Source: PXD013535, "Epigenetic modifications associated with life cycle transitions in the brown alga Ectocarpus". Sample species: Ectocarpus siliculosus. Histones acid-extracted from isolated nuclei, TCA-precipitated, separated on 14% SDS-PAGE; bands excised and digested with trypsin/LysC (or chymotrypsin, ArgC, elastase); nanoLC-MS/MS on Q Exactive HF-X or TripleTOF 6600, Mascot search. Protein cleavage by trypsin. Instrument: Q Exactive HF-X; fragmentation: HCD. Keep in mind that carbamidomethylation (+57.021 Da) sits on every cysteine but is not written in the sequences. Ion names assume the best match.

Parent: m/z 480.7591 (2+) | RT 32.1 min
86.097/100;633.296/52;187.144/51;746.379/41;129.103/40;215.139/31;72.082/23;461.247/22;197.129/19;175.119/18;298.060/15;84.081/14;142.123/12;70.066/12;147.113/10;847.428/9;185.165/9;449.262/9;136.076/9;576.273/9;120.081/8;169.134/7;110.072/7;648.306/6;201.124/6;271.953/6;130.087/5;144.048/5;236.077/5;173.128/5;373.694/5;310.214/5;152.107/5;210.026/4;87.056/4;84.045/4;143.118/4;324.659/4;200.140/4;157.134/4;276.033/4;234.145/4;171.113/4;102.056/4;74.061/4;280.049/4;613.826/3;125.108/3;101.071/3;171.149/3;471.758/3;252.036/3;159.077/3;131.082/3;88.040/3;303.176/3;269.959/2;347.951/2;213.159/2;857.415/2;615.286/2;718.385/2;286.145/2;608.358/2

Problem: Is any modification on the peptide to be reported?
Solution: No, nothing to report.

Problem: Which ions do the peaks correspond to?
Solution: y1 +R = 175.12, y2 +Q = 303.18, y4 +GT = 461.25, y5 +D = 576.27, y6 +G = 633.30, y7 +L = 746.38, y7(2+) = 373.69, y8 +T = 847.43, b2 +LT = 215.14, y6-H2O = 615.29, b2-H2O = 197.13, b3-H2O = 310.21, a2 = 187.14, p-H2O(2+) = 471.76, GT-CO internal = 131.08, LG-CO internal = 143.12, GT internal = 159.08, LG internal = 171.11, immonium T = 74.06, immonium Q-NH3 = 84.05, immonium L/I = 86.10, immonium D = 88.04, immonium Q = 101.07

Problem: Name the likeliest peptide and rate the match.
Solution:
1. LTLGDGTQR - 0.99

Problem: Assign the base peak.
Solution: m/z 86.097 is assigned as immonium L/I, that is, the immonium ion of leucine or isoleucine.

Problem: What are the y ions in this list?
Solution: y1, y2, y4, y5, y6, y7 and y8.

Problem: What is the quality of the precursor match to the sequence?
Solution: Error 0.0 ppm vs. calculated m/z 480.7591.